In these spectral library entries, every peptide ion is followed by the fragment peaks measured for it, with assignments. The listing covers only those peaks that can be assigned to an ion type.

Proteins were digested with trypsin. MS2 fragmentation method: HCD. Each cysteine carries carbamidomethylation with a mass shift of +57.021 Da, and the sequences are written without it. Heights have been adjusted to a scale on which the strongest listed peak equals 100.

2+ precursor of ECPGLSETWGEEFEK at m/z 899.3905
155.081|55 <int PG>
258.145|12 <y2-H2O>
262.087|20 <a2>
268.166|27 <int PGL>
272.071|24 <b2-H2O>
276.156|17 <y2>
290.082|55 <b2>
315.111|6 <int CPG>
369.126|7 <b3-H2O>
423.225|18 <y3>
426.144|22 <b4-H2O>
444.152|9 <b4>
484.245|12 <int PGLSE>
552.268|12 <y4>
681.311|13 <y5>
738.335|63 <y6>
754.849|100 <y13++>
924.415|40 <y7>
1025.458|48 <y8>
1136.489|7 <y9-H2O>
1154.504|23 <y9>
1223.535|8 <y10-H2O>
1241.536|97 <y10>
1354.619|21 <y11>
1411.624|34 <y12>
1490.674|12 <y13-H2O>
1508.700|99 <y13>
Confidence in the match: confident

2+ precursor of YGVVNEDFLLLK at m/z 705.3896
147.113|28 <y1>
171.150|17 <int VV-CO>
193.098|13 <a2>
199.144|7 <int VV>
199.181|18 <int LL-CO>
221.093|100 <b2>
227.176|14 <int LL>
233.166|13 <int FL-CO>
244.092|6 <int NE>
256.164|5 <int GVV>
260.196|24 <y2>
261.158|19 <int FL>
292.169|6 <a3>
320.161|56 <b3>
359.119|6 <int NED>
373.282|17 <y3>
376.187|11 <int DFL>
486.365|13 <y4>
489.274|9 <int DFLL>
506.192|14 <int NEDF>
633.433|18 <y5>
748.459|17 <y6>
877.504|19 <y7>
974.524|10 <y8-NH3>
991.547|71 <y8>
1090.615|52 <y9>
1132.561|10 <b10-H2O>
Confidence in the match: confident

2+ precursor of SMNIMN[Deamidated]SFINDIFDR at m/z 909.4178
175.120|48 <y1>
191.086|50 <a2>
200.140|49 <int NI-CO>
219.080|45 <b2>
228.135|21 <int NI>
229.119|14 <int DI>
235.106|10 <int SF>
263.103|10 <int FD>
333.124|100 <b3>
418.211|17 <a4>
437.216|14 <y3>
446.208|24 <b4>
550.305|24 <y4>
779.370|25 <y6>
1126.549|42 <y9>
1241.580|84 <y10>
1372.625|86 <y11>
Confidence in the match: confident